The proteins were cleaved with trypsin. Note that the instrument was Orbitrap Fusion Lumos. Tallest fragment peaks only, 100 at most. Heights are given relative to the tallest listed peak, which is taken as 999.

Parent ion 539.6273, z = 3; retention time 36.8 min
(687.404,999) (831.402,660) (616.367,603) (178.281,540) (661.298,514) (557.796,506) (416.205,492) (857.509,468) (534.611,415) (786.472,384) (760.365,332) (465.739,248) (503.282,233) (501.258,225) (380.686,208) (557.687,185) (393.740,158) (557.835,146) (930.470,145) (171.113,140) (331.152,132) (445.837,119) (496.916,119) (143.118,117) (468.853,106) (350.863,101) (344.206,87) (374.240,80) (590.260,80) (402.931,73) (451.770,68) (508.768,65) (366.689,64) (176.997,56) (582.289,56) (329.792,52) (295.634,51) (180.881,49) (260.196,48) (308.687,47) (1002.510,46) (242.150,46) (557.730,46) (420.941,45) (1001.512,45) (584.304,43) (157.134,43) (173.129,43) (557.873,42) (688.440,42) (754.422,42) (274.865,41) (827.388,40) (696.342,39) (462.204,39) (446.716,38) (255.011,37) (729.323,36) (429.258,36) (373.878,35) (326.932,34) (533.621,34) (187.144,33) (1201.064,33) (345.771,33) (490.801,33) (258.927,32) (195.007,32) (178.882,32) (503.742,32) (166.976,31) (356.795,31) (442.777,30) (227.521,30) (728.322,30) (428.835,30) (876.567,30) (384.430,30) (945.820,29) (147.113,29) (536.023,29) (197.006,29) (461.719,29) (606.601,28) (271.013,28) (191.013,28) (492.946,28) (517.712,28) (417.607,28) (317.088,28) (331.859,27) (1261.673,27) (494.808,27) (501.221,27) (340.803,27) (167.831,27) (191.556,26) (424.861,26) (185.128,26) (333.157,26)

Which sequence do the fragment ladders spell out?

Given a precursor m/z of 539.6273 and a charge of 3+, the neutral mass equals 1615.860 Da.

Starting from water plus a proton (19.018), the y series reads from the C-terminus:
y1 147.113: +128.095 = K
y2 260.196: +113.083 = L/I
y3 374.240: +114.044 = N
y4 503.282: +129.042 = E
y5 616.367: +113.085 = L/I
y6 687.404: +71.037 = A
y7 786.472: +99.068 = V
y8 857.509: +71.037 = A
Delta mass, final y ion to intact peptide (MH+): 759.36 = an unresolved gap

Starting from a proton (1.007), the b series reads from the N-terminus:
b? 333.157: +332.150 = an unresolved gap
b? 462.204: +129.047 = E
b? 590.260: +128.056 = Q
b? 661.298: +71.038 = A
b? 760.365: +99.067 = V
b? 831.402: +71.037 = A
b? 930.470: +99.068 = V
b? 1001.512: +71.042 = A

The steps fix (332.150 Da)EQAVAVALENLK, where a mass stands for residues that they leave open. L stands for leucine or isoleucine, which have the same mass.

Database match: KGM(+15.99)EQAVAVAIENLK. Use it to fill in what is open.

KGM(+15.99) accounts for the 332.150 gap (calc. 332.152).
Calculated mass 1615.860 Da; observed 1615.860 Da.

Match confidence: secure
Assignments: AV-CO internal = 143.118, y1 = 147.113, AI-CO internal = 157.134, AV internal = 171.113, AI internal = 185.128, AVA internal = 242.150, y2 = 260.196, b5^2 = 295.634, y5^2 = 308.687, b6^2 = 331.152, b3 = 333.157, y6^2 = 344.206, y3 = 374.240, b7^2 = 380.686, y7^2 = 393.740, b8^2 = 416.205, y8^2 = 429.258, b4 = 462.204, b9^2 = 465.739, b10^2 = 501.258, y4 = 503.282, p-H2O^3 = 533.621, b11^2 = 557.796, b5 = 590.260, y5 = 616.367, b6 = 661.298, y6 = 687.404, b7 = 760.365, y7 = 786.472, b8 = 831.402, y8 = 857.509, b9 = 930.470, b10 = 1001.512, b10 iso1 = 1002.510